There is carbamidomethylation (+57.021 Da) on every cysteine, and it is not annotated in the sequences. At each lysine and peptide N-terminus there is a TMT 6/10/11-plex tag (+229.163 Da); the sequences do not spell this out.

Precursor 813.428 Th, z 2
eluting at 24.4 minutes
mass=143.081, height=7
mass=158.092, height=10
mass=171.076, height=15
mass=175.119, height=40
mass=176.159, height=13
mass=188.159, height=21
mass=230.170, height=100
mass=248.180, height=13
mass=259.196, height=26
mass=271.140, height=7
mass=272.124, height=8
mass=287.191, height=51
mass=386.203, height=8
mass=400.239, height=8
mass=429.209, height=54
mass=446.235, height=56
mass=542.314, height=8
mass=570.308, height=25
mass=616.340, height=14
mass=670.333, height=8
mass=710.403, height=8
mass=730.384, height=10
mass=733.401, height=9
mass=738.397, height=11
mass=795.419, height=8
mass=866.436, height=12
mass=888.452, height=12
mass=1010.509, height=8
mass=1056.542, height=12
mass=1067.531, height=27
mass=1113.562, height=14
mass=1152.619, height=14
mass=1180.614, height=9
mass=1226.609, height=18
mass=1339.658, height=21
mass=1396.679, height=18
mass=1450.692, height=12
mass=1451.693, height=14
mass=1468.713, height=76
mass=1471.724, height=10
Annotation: 175.12 [y1 +R], 446.24 [y4 +P(ox)GT], 616.34 [y6 +GI], 730.38 [y7 +N], 888.45 [y9 +GT], 1056.54 [y11 +PA], 1113.56 [y12 +G], 1226.61 [y13 +P(ox)], 1339.66 [y14 +P(ox)], 670.33 [y14++], 287.19 [b1 +G], 400.24 [b2 +P(ox)], 570.31 [b4 +P(ox)G], 738.40 [b6 +PA], 795.42 [b7 +G], 1010.51 [b9 +TN], 1067.53 [b10 +G], 1180.61 [b11 +I], 158.09 [y1-NH3], 429.21 [y4-NH3], 259.20 [a1], 542.31 [a4], 710.40 [a6], 1152.62 [a11], 143.08 [int(P(ox)G-CO)], 171.08 [int(P(ox)G)], 272.12 [int(P(ox)GT)], 386.20 [int(TNGI)], 230.17 [cleaved tag]
Ranking:
- GP(ox)P(ox)GPAGTNGIP(ox)GTR, probability 0.75
Observed mass: 1624.841 Da

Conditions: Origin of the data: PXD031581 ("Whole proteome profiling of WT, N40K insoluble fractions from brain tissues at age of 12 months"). Source organism: Mus musculus. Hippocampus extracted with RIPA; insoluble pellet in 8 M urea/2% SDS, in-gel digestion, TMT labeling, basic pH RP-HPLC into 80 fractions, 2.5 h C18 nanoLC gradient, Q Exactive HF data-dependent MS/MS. Sample details: run type: fraction series; material: hippocampus; time: 12 months of age; extract: RIPA-insoluble fraction (8 M urea, 2% SDS); tmt mix: wild type and N40K transgenic; fraction: 29. The proteins had been digested by trypsin. Setup: Q Exactive HF, HCD.